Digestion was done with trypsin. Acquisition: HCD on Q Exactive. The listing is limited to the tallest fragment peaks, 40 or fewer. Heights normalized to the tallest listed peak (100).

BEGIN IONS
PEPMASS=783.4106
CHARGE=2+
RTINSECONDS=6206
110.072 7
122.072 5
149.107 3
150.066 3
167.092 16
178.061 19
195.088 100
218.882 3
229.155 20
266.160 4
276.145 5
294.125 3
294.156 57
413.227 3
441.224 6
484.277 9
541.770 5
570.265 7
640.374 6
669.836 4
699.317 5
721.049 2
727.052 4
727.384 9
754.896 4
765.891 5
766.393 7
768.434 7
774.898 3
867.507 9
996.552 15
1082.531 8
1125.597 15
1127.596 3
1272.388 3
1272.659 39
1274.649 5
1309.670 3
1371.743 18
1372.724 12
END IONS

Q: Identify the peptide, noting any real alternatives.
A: GHVFEEVQRPGTPL (high)

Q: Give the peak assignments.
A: imm(H) at 110.072, a(2) at 167.092, b(2) at 195.088, y(2) at 229.155, a(3) at 266.160, b(3)-H2O at 276.145, b(3) at 294.156, a(4) at 413.227, b(4) at 441.224, y(5) at 484.277, b(9)++ at 541.770, b(5) at 570.265, y(6) at 640.374, b(6) at 699.317, y(13)++ at 754.896, y(7) at 768.434, parent-NH3++ at 774.898, y(8) at 867.507, y(9) at 996.552, b(9) at 1082.531, y(10) at 1125.597, y(11) at 1272.659, y(12) at 1371.743

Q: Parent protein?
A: Tr-type G domain-containing protein (LOC112284808, A9U245), residues 753 to 766; it is shared, with other genes numbering 1.

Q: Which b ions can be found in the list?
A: b2, b3, b4, b5, b6 and b9.

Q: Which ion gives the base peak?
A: The signal at m/z 195.088 corresponds to b(2), namely the first 2 residues (GH), charge 1+.